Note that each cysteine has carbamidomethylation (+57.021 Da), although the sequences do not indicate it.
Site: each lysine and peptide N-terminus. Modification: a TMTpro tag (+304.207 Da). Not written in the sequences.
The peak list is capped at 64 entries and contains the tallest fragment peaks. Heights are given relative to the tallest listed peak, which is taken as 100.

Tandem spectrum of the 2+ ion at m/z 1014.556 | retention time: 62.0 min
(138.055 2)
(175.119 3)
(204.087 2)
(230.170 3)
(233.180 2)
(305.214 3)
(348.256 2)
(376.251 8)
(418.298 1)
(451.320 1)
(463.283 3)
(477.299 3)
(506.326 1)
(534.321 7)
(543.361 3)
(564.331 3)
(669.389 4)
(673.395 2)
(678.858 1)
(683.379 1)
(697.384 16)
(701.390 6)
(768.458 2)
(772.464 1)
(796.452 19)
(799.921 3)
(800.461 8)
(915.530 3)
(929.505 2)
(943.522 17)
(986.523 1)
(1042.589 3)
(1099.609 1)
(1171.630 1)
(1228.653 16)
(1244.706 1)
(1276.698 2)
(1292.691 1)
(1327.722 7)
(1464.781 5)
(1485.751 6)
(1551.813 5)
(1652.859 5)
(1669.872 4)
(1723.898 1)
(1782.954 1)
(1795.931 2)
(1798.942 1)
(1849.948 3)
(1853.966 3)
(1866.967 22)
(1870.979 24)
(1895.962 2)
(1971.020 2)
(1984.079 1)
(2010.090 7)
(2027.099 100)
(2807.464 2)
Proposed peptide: ATSHVGEIEQELALAR 99%
Modified residues: only the fixed ones; Share of listed intensity explained: 29%; Bond coverage: 15 of 15; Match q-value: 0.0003; Measured neutral mass: 2027.097 Da; Order taken from the database: none
Interpreted peaks: y1 = 175.119, y5 = 543.361, y8 = 929.505, y9 = 1042.589, y10 = 1171.630, y12 = 1327.722, y13 = 1464.781, y14 = 1551.813, y15 = 1652.859, b1 = 376.251, b2 = 477.299, b3 = 564.331, b4 = 701.390, b5 = 800.461, b7 = 986.523, b8 = 1099.609, b9 = 1228.653, b10++ = 678.858, b11 = 1485.751, b12++ = 799.921, b13 = 1669.872, b14 = 1782.954, b4-H2O = 683.379, a1 = 348.256, a4 = 673.395, a5 = 772.464, cleaved tag = 305.214

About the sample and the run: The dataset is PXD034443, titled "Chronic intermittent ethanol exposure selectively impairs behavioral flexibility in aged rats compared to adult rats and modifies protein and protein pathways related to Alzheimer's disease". Origin (species): Rattus norvegicus. Conditions of this sample: material: hippocampus; time: aged (70 weeks old at start); tmt mix: ethanol gavage and water gavage rats; fraction: 15. Peptides were generated by digestion with trypsin. The measurements were made on Q Exactive HF.